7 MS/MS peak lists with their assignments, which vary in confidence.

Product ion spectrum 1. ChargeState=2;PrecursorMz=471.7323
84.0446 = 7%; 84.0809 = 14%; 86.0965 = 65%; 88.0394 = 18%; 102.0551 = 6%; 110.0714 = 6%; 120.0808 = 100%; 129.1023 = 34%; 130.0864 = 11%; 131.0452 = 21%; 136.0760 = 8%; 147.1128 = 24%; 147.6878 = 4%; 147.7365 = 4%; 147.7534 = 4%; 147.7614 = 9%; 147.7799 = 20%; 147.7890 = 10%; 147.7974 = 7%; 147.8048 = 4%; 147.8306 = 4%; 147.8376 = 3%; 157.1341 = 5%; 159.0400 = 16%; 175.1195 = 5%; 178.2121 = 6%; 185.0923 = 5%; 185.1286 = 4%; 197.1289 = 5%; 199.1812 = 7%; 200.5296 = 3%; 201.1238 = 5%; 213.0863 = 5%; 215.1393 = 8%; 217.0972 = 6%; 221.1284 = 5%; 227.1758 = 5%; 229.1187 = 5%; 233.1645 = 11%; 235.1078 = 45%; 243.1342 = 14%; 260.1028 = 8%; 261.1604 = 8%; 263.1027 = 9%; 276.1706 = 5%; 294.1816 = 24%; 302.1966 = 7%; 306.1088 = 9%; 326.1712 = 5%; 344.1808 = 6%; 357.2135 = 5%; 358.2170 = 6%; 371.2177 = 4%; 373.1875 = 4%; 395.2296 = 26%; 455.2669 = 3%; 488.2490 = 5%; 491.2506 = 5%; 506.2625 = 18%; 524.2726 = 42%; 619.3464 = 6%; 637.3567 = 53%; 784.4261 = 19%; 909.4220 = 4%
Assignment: [Acetyl]-DFLETFK at M+1 [0.90]
Bonds covered: 6 of 6
Measured neutral mass: 941.450 Da (M+1 peak)
Marked peaks: 147.1128 y(1)+ +K; 294.1816 y(2)+ +F; 395.2296 y(3)+ +T; 524.2726 y(4)+ +E; 637.3567 y(5)+ +L; 784.4261 y(6)+ +F; 129.1023 y(1)-H2O+; 130.0864 y(1)-NH3+; 276.1706 y(2)-H2O+; 506.2625 y(4)-H2O+; 619.3464 y(5)-H2O+; 215.1393 int(LE-CO); 233.1645 int(FL-CO); 243.1342 int(LE); 261.1604 int(FL); 326.1712 int(LET-H2O); 344.1808 int(LET); 491.2506 int(FLET); 84.0446 immonium E-H2O; 84.0809 immonium K-NH3; 86.0965 immonium L/I; 88.0394 immonium D; 102.0551 immonium E; 120.0808 immonium F

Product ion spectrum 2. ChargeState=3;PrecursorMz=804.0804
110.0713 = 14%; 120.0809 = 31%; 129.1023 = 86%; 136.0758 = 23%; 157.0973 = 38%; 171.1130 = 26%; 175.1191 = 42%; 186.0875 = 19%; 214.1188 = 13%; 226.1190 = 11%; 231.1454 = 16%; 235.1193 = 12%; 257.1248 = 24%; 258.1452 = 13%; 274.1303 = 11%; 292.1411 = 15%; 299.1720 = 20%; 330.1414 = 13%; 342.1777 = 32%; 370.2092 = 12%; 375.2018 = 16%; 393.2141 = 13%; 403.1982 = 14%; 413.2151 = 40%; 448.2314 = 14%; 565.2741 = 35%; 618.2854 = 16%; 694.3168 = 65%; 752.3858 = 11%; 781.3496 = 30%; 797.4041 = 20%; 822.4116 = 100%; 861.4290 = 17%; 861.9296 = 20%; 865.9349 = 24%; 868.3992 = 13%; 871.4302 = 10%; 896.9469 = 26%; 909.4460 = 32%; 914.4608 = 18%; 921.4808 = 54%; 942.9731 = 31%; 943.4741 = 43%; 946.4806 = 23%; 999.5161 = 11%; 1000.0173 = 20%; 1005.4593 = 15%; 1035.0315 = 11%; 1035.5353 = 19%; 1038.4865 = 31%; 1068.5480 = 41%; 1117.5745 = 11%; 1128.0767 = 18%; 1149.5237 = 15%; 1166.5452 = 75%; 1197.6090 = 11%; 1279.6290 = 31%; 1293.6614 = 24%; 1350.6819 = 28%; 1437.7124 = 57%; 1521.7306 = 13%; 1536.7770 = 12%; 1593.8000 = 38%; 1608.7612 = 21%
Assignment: [Acetyl]-IGQ[Deamidated]ALGPHGVSGPQFVKEFNER [0.90]
Bonds covered: 17 of 21
Measured neutral mass: 2409.219 Da
Marked peaks: 175.1191 y(1)+ +R; 565.2741 y(4)+ +FNE; 694.3168 y(5)+ +E; 822.4116 y(6)+ +K; 921.4808 y(7)+ +V; 1068.5480 y(8)+ +F; 1293.6614 y(10)+ +PQ; 1350.6819 y(11)+ +G; 1437.7124 y(12)+ +S; 1536.7770 y(13)+ +V; 1593.8000 y(14)+ +G; 797.4041 y(14)++; 865.9349 y(15)++ +H; 914.4608 y(16)++ +P; 942.9731 y(17)++ +G; 999.5161 y(18)++ +L; 1035.0315 y(19)++ +A; 752.3858 y(21)+++ +GQ[Deamidated]; 1117.5745 b(12)+; 403.1982 y(6)-NH3++; 129.1023 int(GV-CO); 157.0973 int(GV); 171.1130 int(LG); 226.1190 int(PQ); 235.1193 int(PH); 258.1452 int(KE); 292.1411 int(GPH); 375.2018 int(QFV); 110.0713 immonium H; 120.0809 immonium F; 943.4741 y(17)++ iso1; 1000.0173 y(18)++ iso1; 1035.5353 y(19)++ iso1

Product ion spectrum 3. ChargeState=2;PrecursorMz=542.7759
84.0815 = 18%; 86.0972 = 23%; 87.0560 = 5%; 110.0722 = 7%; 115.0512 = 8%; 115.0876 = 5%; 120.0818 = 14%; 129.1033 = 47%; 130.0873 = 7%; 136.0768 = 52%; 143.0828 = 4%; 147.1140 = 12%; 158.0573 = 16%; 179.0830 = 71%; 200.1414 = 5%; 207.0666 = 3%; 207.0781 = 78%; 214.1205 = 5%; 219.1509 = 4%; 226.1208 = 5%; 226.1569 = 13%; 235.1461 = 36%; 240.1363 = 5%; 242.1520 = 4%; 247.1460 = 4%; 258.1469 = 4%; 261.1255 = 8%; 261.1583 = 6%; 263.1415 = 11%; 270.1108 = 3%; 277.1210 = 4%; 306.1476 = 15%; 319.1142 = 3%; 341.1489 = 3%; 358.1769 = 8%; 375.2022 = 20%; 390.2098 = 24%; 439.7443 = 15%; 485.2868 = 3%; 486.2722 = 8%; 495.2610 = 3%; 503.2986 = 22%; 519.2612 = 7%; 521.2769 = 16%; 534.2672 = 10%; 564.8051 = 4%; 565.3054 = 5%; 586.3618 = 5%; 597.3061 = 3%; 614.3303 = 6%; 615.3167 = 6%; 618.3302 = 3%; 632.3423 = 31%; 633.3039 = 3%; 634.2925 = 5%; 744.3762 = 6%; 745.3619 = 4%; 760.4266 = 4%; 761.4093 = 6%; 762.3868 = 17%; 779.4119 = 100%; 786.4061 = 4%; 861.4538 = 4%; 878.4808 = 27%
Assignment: unassigned
Measured neutral mass: 1083.537 Da

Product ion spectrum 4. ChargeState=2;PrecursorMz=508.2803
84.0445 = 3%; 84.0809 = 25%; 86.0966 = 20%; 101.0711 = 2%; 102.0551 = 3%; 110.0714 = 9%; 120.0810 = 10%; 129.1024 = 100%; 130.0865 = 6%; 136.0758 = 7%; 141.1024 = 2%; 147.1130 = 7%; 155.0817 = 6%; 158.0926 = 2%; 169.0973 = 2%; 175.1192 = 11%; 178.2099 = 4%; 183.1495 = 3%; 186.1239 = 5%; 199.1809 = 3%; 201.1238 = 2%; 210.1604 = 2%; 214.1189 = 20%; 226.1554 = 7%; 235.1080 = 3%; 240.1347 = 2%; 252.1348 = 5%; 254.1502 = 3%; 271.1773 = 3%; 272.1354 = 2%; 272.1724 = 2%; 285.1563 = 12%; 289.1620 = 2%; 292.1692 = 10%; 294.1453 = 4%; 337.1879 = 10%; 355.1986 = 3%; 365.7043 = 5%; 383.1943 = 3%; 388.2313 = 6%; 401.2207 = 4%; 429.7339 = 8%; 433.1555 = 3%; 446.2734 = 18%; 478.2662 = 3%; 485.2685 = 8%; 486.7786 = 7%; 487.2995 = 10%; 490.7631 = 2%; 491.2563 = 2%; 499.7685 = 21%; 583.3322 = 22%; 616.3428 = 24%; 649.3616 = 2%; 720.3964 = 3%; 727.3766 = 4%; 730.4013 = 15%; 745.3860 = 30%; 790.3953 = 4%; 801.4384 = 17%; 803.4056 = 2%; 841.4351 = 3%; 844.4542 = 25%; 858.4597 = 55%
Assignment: unidentified
Measured neutral mass: 1014.546 Da

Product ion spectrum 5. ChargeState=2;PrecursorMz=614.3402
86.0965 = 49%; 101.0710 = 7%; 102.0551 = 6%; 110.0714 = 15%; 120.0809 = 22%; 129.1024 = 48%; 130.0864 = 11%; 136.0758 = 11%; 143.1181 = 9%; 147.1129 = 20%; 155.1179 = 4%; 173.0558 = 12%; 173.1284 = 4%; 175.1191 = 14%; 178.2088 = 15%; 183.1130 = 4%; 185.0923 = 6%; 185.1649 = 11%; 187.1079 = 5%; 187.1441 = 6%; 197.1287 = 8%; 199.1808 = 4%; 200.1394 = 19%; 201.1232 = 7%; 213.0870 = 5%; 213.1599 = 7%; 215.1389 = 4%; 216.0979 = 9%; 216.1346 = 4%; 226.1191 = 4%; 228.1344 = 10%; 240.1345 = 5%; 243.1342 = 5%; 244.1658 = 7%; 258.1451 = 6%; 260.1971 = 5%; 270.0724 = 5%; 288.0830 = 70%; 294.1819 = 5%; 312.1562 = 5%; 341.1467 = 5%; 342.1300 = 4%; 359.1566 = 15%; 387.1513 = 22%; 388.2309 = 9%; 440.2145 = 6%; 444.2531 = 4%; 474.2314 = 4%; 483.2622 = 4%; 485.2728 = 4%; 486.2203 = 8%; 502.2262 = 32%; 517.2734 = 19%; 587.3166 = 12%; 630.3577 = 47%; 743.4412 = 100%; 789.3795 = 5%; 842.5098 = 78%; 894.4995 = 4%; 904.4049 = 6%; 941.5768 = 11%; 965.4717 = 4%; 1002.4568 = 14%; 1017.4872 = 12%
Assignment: unidentified
Measured neutral mass: 1226.666 Da

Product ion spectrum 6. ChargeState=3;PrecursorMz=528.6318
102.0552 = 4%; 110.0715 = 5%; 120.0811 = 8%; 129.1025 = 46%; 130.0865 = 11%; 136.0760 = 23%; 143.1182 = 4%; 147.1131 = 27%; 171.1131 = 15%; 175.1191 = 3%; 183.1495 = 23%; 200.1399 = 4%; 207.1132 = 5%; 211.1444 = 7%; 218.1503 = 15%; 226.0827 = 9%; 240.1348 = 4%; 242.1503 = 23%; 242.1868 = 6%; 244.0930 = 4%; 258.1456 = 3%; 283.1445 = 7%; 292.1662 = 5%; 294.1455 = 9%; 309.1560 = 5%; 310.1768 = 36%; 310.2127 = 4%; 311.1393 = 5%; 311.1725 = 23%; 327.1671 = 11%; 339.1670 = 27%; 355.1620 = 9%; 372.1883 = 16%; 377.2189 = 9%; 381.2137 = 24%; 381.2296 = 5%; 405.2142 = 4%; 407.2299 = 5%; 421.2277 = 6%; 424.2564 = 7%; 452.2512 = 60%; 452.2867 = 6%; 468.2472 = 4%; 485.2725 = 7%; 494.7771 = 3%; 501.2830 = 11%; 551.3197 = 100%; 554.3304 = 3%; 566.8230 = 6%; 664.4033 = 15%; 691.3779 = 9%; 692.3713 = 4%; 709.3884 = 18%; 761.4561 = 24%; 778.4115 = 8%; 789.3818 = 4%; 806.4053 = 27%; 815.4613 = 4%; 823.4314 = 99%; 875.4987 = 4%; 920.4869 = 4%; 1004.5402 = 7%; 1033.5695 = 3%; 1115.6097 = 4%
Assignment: [Glu->pyro-Glu]-ENILKENPIVAAYK [0.99]
Bonds covered: 12 of 13
Measured neutral mass: 1582.874 Da
Marked peaks: 147.1131 y(1)+ +K; 310.1768 y(2)+ +Y; 381.2137 y(3)+ +A; 551.3197 y(5)+ +VA; 664.4033 y(6)+ +I; 761.4561 y(7)+ +P; 381.2296 y(7)++; 875.4987 y(8)+ +N; 1004.5402 y(9)+ +E; 226.0827 b(2)+ +[Glu->pyro-Glu]-EN; 339.1670 b(3)+ +I; 452.2512 b(4)+ +L; 709.3884 b(6)+ +KE; 823.4314 b(7)+ +N; 920.4869 b(8)+ +P; 1033.5695 b(9)+ +I; 566.8230 b(10)++ +V; 129.1025 y(1)-H2O+; 130.0865 y(1)-NH3+; 292.1662 y(2)-H2O+; 691.3779 b(6)-H2O+; 806.4053 b(7)-NH3+; 1115.6097 b(10)-NH3+; 311.1725 a(3)+; 424.2564 a(4)+; 143.1182 int(VA-CO); 171.1131 int(VA); 183.1495 int(PI-CO); 211.1444 int(PI); 240.1348 int(KE-H2O); 242.1503 int(VAA); 242.1868 int(LK); 244.0930 int(EN); 258.1456 int(KE); 310.2127 int(PIV); 372.1883 int(KEN); 405.2142 int(VAAY); 452.2867 int(PIVAA); 485.2725 int(LKEN); 102.0552 immonium E; 136.0760 immonium Y; 692.3713 b(6)-H2O+ iso1

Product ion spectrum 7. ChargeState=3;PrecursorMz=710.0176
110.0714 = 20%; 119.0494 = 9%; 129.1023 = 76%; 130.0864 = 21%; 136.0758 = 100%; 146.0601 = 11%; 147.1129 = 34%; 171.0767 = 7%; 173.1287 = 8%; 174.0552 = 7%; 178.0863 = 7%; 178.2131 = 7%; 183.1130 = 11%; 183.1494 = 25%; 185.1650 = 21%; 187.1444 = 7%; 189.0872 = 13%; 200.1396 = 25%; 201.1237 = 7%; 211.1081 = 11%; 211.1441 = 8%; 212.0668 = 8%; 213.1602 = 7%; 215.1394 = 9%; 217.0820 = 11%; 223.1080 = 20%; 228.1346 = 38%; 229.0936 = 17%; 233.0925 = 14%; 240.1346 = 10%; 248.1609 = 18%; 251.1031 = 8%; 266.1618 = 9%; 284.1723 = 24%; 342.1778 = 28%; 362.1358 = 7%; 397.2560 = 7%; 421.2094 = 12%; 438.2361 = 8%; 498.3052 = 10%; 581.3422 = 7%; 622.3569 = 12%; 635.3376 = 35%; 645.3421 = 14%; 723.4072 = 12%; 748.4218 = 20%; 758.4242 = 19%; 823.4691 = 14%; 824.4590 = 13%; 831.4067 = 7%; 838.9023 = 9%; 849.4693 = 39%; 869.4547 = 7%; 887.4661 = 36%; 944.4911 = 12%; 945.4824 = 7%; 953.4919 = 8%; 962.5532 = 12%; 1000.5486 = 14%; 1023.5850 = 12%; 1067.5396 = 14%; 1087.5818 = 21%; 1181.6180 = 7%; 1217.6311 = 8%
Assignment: INNINNDNESIELM[Oxidation]TIHK [0.99]
Bonds covered: 11 of 17
Measured neutral mass: 2127.031 Da
Marked peaks: 147.1129 y(1)+ +K; 284.1723 y(2)+ +H; 397.2560 y(3)+ +I; 498.3052 y(4)+ +T; 645.3421 y(5)+ +M[Oxidation]; 758.4242 y(6)+ +L; 887.4661 y(7)+ +E; 1000.5486 y(8)+ +I; 1087.5818 y(9)+ +S; 228.1346 b(2)+ +IN; 342.1778 b(3)+ +N; 129.1023 y(1)-H2O+; 130.0864 y(1)-NH3+; 266.1618 y(2)-H2O+; 581.3422 y(5)-CH4SO+; 823.4691 y(7)-CH4SO+; 869.4547 y(7)-H2O+; 1023.5850 y(9)-CH4SO+; 211.1081 b(2)-NH3+; 438.2361 b(4)-NH3+; 200.1396 a(2)+; 110.0714 immonium H; 824.4590 y(7)-CH4SO+ iso1

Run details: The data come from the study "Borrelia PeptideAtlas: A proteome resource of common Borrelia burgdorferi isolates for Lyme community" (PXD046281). The sample material stems from Borreliella burgdorferi.